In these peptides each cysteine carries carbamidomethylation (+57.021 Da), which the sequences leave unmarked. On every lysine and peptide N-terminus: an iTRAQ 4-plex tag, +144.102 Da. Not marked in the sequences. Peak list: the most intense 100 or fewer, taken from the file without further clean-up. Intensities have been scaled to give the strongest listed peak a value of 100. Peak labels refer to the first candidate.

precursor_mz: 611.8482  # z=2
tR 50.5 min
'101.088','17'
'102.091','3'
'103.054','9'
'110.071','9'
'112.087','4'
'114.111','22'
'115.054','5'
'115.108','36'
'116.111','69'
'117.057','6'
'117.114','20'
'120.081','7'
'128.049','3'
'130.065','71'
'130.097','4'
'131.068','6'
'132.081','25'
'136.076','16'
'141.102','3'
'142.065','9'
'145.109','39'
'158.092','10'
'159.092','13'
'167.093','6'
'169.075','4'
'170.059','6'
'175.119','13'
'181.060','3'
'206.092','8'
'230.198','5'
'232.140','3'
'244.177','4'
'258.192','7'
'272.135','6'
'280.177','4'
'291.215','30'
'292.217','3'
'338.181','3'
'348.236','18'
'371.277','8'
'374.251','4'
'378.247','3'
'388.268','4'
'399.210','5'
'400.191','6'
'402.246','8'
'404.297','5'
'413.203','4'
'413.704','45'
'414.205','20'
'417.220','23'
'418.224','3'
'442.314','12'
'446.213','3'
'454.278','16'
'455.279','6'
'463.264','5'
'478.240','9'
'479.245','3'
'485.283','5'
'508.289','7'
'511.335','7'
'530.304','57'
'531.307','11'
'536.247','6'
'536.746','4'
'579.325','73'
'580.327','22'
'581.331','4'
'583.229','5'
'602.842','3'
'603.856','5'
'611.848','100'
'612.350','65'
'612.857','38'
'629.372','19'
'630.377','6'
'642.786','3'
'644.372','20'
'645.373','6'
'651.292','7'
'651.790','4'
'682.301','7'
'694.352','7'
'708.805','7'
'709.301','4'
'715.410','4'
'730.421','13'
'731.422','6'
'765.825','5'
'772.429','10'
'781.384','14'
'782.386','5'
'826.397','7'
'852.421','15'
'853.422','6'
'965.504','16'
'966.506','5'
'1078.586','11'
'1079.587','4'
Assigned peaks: 611.848 (p++); 579.325 (y(5)); 116.111 (reporter); 612.350 (p++ 13C); 145.109 (cleaved tag); 612.857 (p++ 13C2); 115.108 (reporter); 114.111 (reporter); 580.327 (y(5) 13C); 117.114 (reporter); 644.372 (b(5)); 965.504 (y(9)); 136.076 (Imm-Y); 852.421 (y(8)); 781.384 (y(7)); 175.119 (y(1)); 442.314 (b(3)); 772.429 (b(7)); 158.092 (y(1)-NH3); 371.277 (b(2)); 694.352 (y(6)); 508.289 (y(4)); 511.335 (b(4)-H2O); 258.192 (b(1)); 645.373 (b(5) 13C); 853.422 (y(8) 13C); 966.506 (y(9) 13C); 782.386 (y(7) 13C); 230.198 (a(1)); 581.331 (y(5) 13C2); 112.087 (Imm-R-NH3); 715.410 (b(6)); 602.842 (p-H2O++); 338.181 (y(2))
Candidate peptides:
  LLASDAGLYR - firm, 99%
Modifications: only the fixed ones
Elemental formula: C52[13C]3H91N14[15N]O16
Theoretical neutral mass: 1221.6839 Da
Intensity explained: 51%
Backbone bonds with an ion: 9 of 9
Organism: Homo sapiens
Neutral mass: 1221.682 Da
Residues whose order the peaks leave open: none

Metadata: The material is from Homo sapiens. Sample details: material: brain vessel tissue; groups in itraq mix: control and three intracranial aneurysm subgroups (pooled). The proteins had been digested by trypsin. Measured on LTQ Orbitrap (HCD).